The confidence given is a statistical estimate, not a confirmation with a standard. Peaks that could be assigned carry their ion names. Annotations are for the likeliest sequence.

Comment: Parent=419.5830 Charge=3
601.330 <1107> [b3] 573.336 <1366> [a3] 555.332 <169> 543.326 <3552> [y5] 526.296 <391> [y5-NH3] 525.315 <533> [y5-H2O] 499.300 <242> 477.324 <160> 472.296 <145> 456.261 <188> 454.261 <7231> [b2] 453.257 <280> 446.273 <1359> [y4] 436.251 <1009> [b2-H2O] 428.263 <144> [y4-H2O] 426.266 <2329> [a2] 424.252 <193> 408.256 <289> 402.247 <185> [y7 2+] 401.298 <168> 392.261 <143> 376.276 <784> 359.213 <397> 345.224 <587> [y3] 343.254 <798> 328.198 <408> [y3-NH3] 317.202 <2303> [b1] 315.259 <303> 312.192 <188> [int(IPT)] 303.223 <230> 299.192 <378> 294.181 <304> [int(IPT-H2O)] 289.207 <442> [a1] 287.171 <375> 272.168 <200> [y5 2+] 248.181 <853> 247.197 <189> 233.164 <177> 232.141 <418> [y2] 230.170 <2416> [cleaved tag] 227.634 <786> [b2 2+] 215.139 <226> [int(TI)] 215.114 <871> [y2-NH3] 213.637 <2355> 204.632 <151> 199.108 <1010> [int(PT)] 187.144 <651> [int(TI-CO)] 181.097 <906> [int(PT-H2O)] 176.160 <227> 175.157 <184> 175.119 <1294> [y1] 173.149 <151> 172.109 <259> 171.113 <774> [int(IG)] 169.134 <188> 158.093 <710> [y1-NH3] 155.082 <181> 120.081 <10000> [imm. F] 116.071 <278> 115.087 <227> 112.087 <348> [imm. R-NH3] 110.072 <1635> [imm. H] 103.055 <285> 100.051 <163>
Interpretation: [TMT6plex]-SHFIPTIGR
Confidence in the match: very high
Next best: none found
Formula: C55[13C]4H94N15[15N]O14; Precursor error: +2.5 ppm; Matched intensity: 80%; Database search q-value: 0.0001; From protein: Ryanodine receptor 1 (Ryr1, E9PZQ0); Taxon: Mus musculus; Measured neutral mass: 1255.727 Da; Residues whose order the peaks leave open: none

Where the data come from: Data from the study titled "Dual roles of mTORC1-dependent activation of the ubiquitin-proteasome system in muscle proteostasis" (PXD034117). Taxonomy: Mus musculus. Conditions of this sample: material: skeletal muscle. Digestion was done with trypsin. Mass spectrometer: Q Exactive HF.